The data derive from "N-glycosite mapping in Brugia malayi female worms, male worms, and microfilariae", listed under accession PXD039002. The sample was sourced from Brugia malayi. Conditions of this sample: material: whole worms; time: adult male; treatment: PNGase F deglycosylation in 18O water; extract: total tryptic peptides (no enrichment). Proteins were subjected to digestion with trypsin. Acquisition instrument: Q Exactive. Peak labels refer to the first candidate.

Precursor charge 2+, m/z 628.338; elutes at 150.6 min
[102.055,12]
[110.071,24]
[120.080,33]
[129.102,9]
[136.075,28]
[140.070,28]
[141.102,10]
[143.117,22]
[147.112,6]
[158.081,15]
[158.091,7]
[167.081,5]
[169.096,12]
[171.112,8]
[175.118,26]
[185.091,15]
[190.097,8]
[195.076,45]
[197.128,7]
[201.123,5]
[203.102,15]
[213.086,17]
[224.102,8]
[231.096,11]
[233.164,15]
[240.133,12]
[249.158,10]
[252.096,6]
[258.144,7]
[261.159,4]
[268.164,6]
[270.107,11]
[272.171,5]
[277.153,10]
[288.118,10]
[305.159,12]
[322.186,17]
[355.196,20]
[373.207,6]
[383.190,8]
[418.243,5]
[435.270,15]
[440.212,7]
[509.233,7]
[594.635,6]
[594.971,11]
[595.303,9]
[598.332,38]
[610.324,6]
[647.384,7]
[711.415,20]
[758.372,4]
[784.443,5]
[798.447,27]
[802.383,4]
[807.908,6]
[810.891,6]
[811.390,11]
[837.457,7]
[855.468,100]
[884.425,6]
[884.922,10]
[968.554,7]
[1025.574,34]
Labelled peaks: 175.118: y1 | 322.186: y2 | 435.270: y3 | 598.332: y4 | 711.415: y5 | 798.447: y6 | 855.468: y7 | 968.554: y8 | 1025.574: y9 | 231.096: b2 | 288.118: b3 | 158.091: y1-NH3 | 305.159: y2-NH3 | 418.243: y3-NH3 | 837.457: y7-H2O | 213.086: b2-H2O | 270.107: b3-H2O | 383.190: b4-H2O | 440.212: b5-H2O | 102.055: a1 | 203.102: a2 | 143.117: internal-GL-CO | 171.112: internal-GL | 201.123: internal-SI | 233.164: internal-LF-CO | 240.133: internal-LGS-H2O | 249.158: internal-IY-CO | 258.144: internal-LGS | 261.159: internal-LF | 277.153: internal-IY | 120.080: imm(F) | 136.075: imm(Y)
Best hit: ETGLGSIYLFR (confident, 99%)
Modifications: none
Elemental formula: C58H90N14O17
Monoisotopic mass: 1254.6608 Da
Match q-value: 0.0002
Protein: Uncharacterized protein (Bm630, A0A4E9EXP0)
Protein's organism: Brugia malayi
Order not fixed by the main ion series: E1-T2